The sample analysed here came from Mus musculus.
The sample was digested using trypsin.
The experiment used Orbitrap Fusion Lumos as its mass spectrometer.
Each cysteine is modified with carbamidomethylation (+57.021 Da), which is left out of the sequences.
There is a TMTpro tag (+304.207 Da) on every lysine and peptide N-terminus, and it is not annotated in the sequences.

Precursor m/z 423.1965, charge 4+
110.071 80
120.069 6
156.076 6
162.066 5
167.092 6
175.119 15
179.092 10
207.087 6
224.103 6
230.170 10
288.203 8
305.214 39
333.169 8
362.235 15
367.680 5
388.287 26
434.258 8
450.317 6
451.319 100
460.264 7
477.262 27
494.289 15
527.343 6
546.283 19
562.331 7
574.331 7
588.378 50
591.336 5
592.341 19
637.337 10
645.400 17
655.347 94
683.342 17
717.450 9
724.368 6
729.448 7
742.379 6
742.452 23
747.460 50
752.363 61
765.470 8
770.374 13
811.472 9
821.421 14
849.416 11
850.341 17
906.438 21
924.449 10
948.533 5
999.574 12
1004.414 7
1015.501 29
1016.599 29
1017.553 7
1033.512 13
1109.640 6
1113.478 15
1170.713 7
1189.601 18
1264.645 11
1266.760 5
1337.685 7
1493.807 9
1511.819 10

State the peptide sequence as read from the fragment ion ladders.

For the precursor at m/z 423.1965 in charge state 4+, the neutral mass is 1688.757 Da.

y-ion ladder, read starting at the C-terminus, from H2O plus a proton (19.018):
y1 451.319: +432.301 = K(+304.21)
y2 588.378: +137.059 = H
y3 645.400: +57.022 = G
y4 742.452: +97.052 = P
From the end of the y ladder to the whole peptide (MH+): 947.31 = a stretch that the mass alone does not identify

Start at 1.007 (a proton) and follow the b series from the N-terminus:
b1 362.235: +361.228 = G with the terminal +304.21
b2 477.262: +115.027 = D

Joining the ladders at b 477.262 and y 742.452: 471.06 = a stretch that the mass alone does not identify

Putting the steps together: GD(471.06 Da)PGHK. This is not a full sequence.

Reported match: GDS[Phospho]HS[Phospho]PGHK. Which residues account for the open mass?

471.06: S[Phospho]HS[Phospho], 471.056 by calculation
Calculated mass 1688.757 Da; observed 1688.757 Da.

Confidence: secure, 99%
Matched peaks: 110.071 imm(H), 305.214 whole tag, 362.235 b1, 451.319 y1, 477.262 b2, 546.283 b3-H3PO4, 588.378 y2, 645.400 y3, 683.342 b4-H3PO4, 742.452 y4, 811.472 y5-H3PO4, 850.341 b5-H3PO4, 948.533 y6-H3PO4, 1004.414 b7-H3PO4